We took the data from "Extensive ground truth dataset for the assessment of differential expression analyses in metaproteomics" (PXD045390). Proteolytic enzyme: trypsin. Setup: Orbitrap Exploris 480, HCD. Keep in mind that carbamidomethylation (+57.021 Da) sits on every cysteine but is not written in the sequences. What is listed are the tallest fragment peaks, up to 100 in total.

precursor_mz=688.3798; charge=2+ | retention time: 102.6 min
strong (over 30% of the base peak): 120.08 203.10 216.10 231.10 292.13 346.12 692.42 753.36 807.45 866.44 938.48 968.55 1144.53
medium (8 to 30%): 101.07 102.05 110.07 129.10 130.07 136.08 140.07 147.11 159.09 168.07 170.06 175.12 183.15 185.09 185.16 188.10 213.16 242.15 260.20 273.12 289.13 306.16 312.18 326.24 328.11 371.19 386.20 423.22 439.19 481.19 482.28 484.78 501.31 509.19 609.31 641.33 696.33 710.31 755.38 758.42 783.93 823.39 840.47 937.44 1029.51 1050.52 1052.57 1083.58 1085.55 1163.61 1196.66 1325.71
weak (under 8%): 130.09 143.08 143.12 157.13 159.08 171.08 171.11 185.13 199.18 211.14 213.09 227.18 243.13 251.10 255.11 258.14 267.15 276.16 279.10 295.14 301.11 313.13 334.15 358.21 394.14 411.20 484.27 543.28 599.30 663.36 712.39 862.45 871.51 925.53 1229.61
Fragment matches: 101.07 = immonium Q; 102.05 = immonium E; 136.08 = immonium Y; 175.12 = y1; 185.16 = a2; 213.16 = b2; 326.24 = b3; 710.31 = y5; 823.39 = y6; 937.44 = y7; 1050.52 = y8; 1163.61 = y9
Best hit: LVLLNIEDYQR (tentative) / LVILNIEDYQR (tentative)
Another precursor seems to contribute: TEDYIGSWFEK (2+), giving 147.11 = y1; 231.10 = b2; 276.16 = y2; 346.12 = b3; 423.22 = y3; 509.19 = b4; 696.33 = y5; 753.36 = y6; 866.44 = y7; 1029.51 = y8; 1144.53 = y9